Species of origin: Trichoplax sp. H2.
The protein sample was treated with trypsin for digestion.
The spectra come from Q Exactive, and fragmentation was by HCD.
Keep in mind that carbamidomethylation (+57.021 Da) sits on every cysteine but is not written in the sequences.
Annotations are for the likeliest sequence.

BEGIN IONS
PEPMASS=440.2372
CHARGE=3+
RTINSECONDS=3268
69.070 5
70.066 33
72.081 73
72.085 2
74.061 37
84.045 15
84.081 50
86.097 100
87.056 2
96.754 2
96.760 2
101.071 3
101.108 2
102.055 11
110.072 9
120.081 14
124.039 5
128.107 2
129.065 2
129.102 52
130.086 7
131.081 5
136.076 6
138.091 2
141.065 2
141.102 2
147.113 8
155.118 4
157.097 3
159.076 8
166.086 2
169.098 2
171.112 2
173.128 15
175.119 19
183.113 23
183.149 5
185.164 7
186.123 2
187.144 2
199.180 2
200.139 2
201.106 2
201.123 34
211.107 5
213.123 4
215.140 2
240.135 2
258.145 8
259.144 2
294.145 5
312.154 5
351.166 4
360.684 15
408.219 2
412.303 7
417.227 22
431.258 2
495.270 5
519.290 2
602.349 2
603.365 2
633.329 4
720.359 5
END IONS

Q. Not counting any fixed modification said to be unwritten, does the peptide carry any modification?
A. No, nothing to report.

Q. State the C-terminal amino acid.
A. Arginine, symbol R.

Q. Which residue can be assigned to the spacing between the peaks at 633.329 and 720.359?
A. The match is serine (S): gap 87.030, residue mass 87.032.

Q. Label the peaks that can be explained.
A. immonium V at 72.081, immonium T at 74.061, immonium E-H2O at 84.045, immonium K-NH3 at 84.081, immonium L/I at 86.097, immonium N at 87.056, immonium K at 101.108, a1 at 102.055, int(GV-CO) at 129.102, int(TG-CO) at 131.081, int(TG-H2O) at 141.065, int(GV) at 157.097, int(TG) at 159.076, y1 at 175.119, a2 at 201.123, b2-H2O at 211.107, int(VTG-H2O) at 240.135, int(VTG) at 258.145, b3-H2O at 312.154, y6²⁺ at 360.684, y7-H2O²⁺ at 408.219, y7²⁺ at 417.227, y9²⁺ at 495.270, y4 at 519.290, y5 at 633.329, y6 at 720.359

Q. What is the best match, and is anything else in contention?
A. EVTGVISNESKR, 0.99

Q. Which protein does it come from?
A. Cellular tumor antigen p53 (TRIADDRAFT_64021, B3RZS6, Trichoplax adhaerens), residues 366 to 377.

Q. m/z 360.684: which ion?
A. The ion y6²⁺ gives the peak at m/z 360.684; it corresponds to the last 6 residues (SNESKR), charge 2+.

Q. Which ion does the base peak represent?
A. Ion: immonium L/I. m/z: 86.097. Corresponds to the immonium ion of leucine or isoleucine.

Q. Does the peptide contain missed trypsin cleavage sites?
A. Total missed: 1 (after K11).